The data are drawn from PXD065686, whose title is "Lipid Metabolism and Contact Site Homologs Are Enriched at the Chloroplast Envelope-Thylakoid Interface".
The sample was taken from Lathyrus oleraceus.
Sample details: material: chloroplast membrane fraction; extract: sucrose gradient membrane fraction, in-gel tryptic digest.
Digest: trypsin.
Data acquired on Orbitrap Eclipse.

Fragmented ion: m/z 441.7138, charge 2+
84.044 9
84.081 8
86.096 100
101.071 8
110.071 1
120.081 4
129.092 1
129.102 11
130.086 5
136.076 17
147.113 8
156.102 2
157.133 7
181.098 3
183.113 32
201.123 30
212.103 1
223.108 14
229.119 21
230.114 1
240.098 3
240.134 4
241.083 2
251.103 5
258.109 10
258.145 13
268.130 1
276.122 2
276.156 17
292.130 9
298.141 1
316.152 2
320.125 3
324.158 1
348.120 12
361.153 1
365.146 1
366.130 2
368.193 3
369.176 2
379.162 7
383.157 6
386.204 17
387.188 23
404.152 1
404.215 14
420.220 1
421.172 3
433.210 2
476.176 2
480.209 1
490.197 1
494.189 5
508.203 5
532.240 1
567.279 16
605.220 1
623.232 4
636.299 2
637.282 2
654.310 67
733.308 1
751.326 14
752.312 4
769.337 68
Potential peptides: {"LDSYQEK": "99%"}
Modifications: none
Chemical formula: C38H59N9O15
Matched intensity: 86%
Residues the ladder does not order: none
Annotated peaks: immonium E-H2O at 84.044 | immonium K-NH3 at 84.081 | immonium L/I at 86.096 | immonium Q at 101.071 | y1-H2O at 129.102 | y1-NH3 at 130.086 | immonium Y at 136.076 | y1 at 147.113 | a2 at 201.123 | int. SY-CO at 223.108 | b2 at 229.119 | int. QE-CO at 230.114 | int. QE-H2O at 240.098 | int. SY at 251.103 | int. QE at 258.109 | y2-H2O at 258.145 | y2 at 276.156 | int. YQ at 292.130 | b3-H2O at 298.141 | b3 at 316.152 | int. DSY-H2O at 348.120 | int. SYQ-H2O at 361.153 | int. DSY at 366.130 | int. SYQ at 379.162 | y3-H2O at 386.204 | y3-NH3 at 387.188 | y3 at 404.215 | int. YQE at 421.172 | int. DSYQ at 494.189 | int. SYQE at 508.203 | y4 at 567.279 | y5-H2O at 636.299 | y5-NH3 at 637.282 | y5 at 654.310 | y6-H2O at 751.326 | y6-NH3 at 752.312 | y6 at 769.337